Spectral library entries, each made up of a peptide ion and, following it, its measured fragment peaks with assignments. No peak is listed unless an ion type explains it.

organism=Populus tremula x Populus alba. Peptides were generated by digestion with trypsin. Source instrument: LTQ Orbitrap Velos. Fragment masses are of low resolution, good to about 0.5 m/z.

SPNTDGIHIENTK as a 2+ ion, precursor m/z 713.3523
x=1279.66 y=6 [b12+]
x=1128.71 y=15 [y10+ M+1]
x=1127.67 y=17 [y10+]
x=1065.57 y=7 [b10+ M+1]
x=1064.67 y=18 [b10+]
x=1027.49 y=15 [y9+ M+1]
x=1026.58 y=24 [y9+]
x=936.58 y=8 [b9+ M+1]
x=935.68 y=13 [b9+]
x=912.64 y=24 [y8+ M+1]
x=911.58 y=62 [y8+]
x=854.52 y=11 [y7+]
x=822.29 y=25 [b8+]
x=804.40 y=12 [b8-H2O+]
x=742.51 y=24 [y6+ M+1]
x=741.47 y=58 [y6+]
x=704.58 y=100 [prec-H2O++]
x=621.48 y=59 [y11++]
x=604.27 y=60 [y5+]
x=515.16 y=26 [b5+]
x=491.32 y=22 [y4+]
x=474.27 y=15 [y4-NH3+]
x=456.49 y=15 [y8++]
x=281.14 y=9 [b3-H2O+]
Est. probability: 99%

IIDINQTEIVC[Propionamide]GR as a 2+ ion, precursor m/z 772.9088
x=1318.84 y=30 [y11+]
x=1313.91 y=10 [b11+]
x=1203.72 y=16 [y10+]
x=1140.86 y=9 [b10+ M+1]
x=1139.78 y=19 [b10+]
x=1122.74 y=9 [b10-NH3+]
x=1121.75 y=9 [b10-H2O+]
x=1091.59 y=28 [y9+ M+1]
x=1090.58 y=100 [y9+]
x=1040.64 y=20 [b9+]
x=1023.70 y=13 [b9-NH3+]
x=977.63 y=12 [y8+ M+1]
x=976.63 y=35 [y8+]
x=958.59 y=7 [y8-H2O+]
x=928.64 y=10 [b8+ M+1]
x=927.64 y=16 [b8+]
x=910.53 y=12 [b8-NH3+]
x=849.56 y=24 [y7+ M+1]
x=848.48 y=73 [y7+]
x=798.53 y=12 [b7+]
x=747.41 y=43 [y6+]
x=697.31 y=35 [b6+]
x=619.39 y=11 [y5+ M+1]
x=618.29 y=45 [y5+]
x=601.45 y=8 [y5-NH3+]
x=569.31 y=8 [b5+]
x=552.35 y=9 [b5-NH3+]
x=545.82 y=6 [y9++]
x=506.35 y=14 [y4+ M+1]
x=505.22 y=69 [y4+]
x=437.30 y=5 [b4-H2O+]
x=427.30 y=13 [a4+]
x=407.18 y=8 [y3+ M+1]
x=406.15 y=65 [y3+]
x=342.17 y=33 [b3+]
Est. probability: 90%